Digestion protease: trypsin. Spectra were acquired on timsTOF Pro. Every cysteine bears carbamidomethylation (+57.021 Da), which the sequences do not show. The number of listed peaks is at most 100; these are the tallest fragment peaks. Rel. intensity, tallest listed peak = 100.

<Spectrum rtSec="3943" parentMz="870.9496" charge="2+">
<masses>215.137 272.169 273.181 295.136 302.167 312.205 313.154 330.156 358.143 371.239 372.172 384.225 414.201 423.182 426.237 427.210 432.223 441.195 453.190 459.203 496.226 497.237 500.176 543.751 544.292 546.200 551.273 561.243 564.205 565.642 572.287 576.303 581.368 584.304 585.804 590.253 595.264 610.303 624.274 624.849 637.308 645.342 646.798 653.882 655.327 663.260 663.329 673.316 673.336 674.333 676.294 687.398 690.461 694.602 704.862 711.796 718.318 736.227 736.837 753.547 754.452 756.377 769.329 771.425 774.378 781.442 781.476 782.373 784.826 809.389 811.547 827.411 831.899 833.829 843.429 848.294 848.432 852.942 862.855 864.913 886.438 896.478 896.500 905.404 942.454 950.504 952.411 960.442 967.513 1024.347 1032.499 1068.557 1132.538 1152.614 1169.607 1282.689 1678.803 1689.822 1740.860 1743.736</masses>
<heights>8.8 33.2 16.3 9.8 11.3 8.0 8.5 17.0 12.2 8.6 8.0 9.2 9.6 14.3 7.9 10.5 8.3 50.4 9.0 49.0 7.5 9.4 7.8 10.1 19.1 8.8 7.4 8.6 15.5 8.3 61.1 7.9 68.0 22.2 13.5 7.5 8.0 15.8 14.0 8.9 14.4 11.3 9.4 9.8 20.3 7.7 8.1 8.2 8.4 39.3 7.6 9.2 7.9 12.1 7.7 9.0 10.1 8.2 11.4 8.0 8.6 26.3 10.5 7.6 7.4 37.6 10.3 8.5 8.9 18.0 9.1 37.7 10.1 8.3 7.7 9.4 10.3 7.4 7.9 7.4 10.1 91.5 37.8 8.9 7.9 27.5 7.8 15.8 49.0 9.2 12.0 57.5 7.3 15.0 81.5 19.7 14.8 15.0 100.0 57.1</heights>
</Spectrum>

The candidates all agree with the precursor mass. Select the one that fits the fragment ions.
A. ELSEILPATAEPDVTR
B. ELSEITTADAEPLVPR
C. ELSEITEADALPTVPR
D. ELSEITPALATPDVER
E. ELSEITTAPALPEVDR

B fits best.

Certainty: 99%
Fragment matches: a2+ = 215.137, y2+ = 272.169, a3+ = 302.167, y3+ = 371.239, b4-H2O+ = 441.195, b4+ = 459.203, a5+ = 544.292, b5+ = 572.287, y11-H2O++ = 576.303, y5+ = 581.368, a6+ = 645.342, b6-H2O+ = 655.327, b6+ = 673.336, b7-H2O+ = 756.377, b7+ = 774.378, y7+ = 781.442, b8-H2O+ = 827.411, y8+ = 896.478, b9+ = 960.442, y9+ = 967.513, y10+ = 1068.557, y11+ = 1169.607, y12+ = 1282.689